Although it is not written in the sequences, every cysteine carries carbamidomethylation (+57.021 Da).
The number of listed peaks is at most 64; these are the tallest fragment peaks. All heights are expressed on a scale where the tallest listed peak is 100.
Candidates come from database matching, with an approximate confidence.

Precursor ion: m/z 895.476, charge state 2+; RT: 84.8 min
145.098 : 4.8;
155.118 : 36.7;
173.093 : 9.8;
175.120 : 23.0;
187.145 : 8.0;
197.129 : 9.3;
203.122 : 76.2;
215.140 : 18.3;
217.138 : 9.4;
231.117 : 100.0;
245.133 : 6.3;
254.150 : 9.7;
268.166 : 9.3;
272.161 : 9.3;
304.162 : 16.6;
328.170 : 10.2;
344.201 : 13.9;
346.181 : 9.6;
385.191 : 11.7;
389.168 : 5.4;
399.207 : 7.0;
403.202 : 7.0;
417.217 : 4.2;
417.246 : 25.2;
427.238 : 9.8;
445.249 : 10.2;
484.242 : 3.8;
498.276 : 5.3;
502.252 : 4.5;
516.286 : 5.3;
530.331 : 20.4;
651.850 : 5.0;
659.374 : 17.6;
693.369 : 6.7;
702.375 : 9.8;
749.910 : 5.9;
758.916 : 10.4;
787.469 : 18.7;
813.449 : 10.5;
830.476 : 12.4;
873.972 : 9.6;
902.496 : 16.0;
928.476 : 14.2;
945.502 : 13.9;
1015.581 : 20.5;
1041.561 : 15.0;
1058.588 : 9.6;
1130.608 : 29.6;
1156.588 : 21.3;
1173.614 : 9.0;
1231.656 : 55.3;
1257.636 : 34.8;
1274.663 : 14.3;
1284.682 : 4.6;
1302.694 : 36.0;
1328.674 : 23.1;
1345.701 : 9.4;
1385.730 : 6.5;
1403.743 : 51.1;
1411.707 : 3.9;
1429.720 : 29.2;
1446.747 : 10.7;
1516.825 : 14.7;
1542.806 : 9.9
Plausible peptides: {"VMITATDLDK[Carbamyl]EILER": 0.90}
PTMs: carbamylation on K10; Elemental formula: C76H132N20O27S; Calculated mass: 1788.9292 Da; Intensity explained: 62%; Bond coverage: 13 of 14; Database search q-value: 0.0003
Annotation:
m/z 231.117: b2
m/z 203.122: a2
m/z 1257.636: y10-NH3
m/z 1429.720: y12-NH3
m/z 417.246: y3
m/z 1328.674: y11-NH3
m/z 175.120: y1
m/z 1156.588: y9-NH3
m/z 530.331: y4
m/z 215.140: internal IT
m/z 659.374: y5
m/z 304.162: y2
m/z 1041.561: y8-NH3
m/z 1274.663: y10
m/z 928.476: y7-NH3
m/z 344.201: b3
m/z 945.502: y7
m/z 830.476: y6
m/z 1446.747: y12
m/z 813.449: y6-NH3
m/z 445.249: b4
m/z 328.170: internal MIT-H2O
m/z 1542.806: y13-NH3
m/z 173.093: internal TA
m/z 427.238: b4-H2O
m/z 1058.588: y8
m/z 346.181: internal MIT
m/z 1345.701: y11
m/z 217.138: internal MI-CO
m/z 197.129: internal IT-H2O
m/z 1173.614: y9
m/z 187.145: internal IT-CO
m/z 245.133: internal MI
m/z 389.168: internal TATD
m/z 516.286: b5
m/z 498.276: b5-H2O
m/z 145.098: internal TA-CO
m/z 417.217: internal MITA

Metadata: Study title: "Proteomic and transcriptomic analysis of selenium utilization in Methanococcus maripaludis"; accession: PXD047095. Derived from Methanococcus maripaludis. Recorded for this sample: strain: JJ (DSM 2067); genome: CP026606; material: cells; medium: McSe medium. Peptides were produced with trypsin as the protease. Spectra were recorded on Q Exactive using HCD fragmentation.